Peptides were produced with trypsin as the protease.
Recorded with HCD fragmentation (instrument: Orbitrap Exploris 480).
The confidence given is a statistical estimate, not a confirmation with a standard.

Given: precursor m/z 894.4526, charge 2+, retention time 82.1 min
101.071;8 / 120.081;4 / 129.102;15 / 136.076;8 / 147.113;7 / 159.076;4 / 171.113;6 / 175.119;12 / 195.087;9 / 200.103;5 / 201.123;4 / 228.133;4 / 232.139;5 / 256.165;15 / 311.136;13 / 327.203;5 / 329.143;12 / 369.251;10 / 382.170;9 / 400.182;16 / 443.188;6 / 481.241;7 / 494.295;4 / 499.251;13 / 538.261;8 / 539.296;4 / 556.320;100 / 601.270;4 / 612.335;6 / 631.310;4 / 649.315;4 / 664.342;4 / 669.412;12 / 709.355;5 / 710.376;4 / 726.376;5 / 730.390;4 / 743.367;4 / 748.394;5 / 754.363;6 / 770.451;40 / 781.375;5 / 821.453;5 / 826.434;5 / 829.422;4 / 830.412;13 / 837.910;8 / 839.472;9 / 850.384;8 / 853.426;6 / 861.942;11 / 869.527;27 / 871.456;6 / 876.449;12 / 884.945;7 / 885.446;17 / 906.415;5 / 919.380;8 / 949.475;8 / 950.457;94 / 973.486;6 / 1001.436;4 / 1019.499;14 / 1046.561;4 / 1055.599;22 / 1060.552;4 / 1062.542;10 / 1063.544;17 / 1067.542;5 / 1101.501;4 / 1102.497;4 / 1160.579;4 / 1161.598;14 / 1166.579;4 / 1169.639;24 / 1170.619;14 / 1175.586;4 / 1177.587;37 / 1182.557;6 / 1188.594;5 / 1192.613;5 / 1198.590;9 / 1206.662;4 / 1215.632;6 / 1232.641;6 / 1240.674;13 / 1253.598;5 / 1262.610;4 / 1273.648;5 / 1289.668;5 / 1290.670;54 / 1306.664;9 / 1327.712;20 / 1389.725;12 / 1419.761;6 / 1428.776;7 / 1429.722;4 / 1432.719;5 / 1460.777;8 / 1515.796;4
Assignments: y1+ 175.119, y2+ 232.139, y5+ 556.320, y6+ 669.412, y7+ 770.451, y8+ 869.527, y9+ 1055.599, y10+ 1169.639, y11+ 1240.674, y12+ 1327.712, y13+ 1428.776, y14+ 1515.796, b2+ 159.076, b9+ 919.380, y5-NH3+ 539.296, y11-NH3++ 612.335, b5-H2O+ 443.188, b10-NH3+ 1001.436, b11-H2O+ 1101.501, b11-NH3+ 1102.497, precursor-H2O++ 885.446
Proposed sequence: SANSTSANWVTIPNLGR (prob. 0.99)
Calculated mass: 1786.8962 Da | Precursor mass error: -3.1 ppm | Matched intensity: 32% | Bond coverage: 13 of 16 | Neutral mass: 1786.891 Da
Another precursor seems to contribute: EAQAVLNIPVTDAYER/2 at m/z 894.96, with b3+ 329.143, b4+ 400.182, b5+ 499.251, y4+ 538.261, b7+ 726.376, y8+ 950.457, y9+ 1063.544, y10+ 1177.587, y11+ 1290.670, y13+ 1460.777